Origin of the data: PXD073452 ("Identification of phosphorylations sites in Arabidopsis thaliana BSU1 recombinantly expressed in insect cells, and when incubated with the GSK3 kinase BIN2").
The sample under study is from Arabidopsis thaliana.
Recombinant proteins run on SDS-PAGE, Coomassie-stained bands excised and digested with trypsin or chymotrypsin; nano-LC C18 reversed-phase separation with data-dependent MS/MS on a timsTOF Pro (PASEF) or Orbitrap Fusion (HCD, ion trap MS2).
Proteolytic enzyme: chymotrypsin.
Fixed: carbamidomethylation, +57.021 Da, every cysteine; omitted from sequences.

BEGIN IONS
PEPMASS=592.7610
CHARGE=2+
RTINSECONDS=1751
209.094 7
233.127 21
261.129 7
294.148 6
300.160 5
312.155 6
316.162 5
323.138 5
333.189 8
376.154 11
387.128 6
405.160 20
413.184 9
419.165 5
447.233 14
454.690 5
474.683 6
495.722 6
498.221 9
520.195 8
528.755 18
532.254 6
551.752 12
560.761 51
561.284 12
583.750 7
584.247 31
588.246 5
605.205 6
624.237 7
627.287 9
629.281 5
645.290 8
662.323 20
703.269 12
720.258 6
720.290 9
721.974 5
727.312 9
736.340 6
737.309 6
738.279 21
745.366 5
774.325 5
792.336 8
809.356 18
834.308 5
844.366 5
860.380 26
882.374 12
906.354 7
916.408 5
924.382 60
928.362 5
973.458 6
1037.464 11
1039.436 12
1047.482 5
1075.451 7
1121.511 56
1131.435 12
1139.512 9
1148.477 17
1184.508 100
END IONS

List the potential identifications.
M[Oxidation]LDM[Oxidation]TNNKW
Confidence in the match: 0.99

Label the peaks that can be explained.
a2 = 233.127, b2 = 261.129, b3-64 = 312.155, y2-17 = 316.162, y2 = 333.189, b3 = 376.154, y3 = 447.233, y4 = 561.284, precursor-18^2 = 583.750, precursor-17^2 = 584.247, b5 = 624.237, y5-17 = 645.290, y5 = 662.323, b6-18 = 720.258, b6 = 738.279, y6-17 = 792.336, y6 = 809.356, b7-18 = 834.308, y7-64 = 860.380, y7 = 924.382, y8 = 1037.464, precursor = 1184.508

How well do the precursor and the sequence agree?
Computed m/z 592.7574, giving +6.1 ppm error.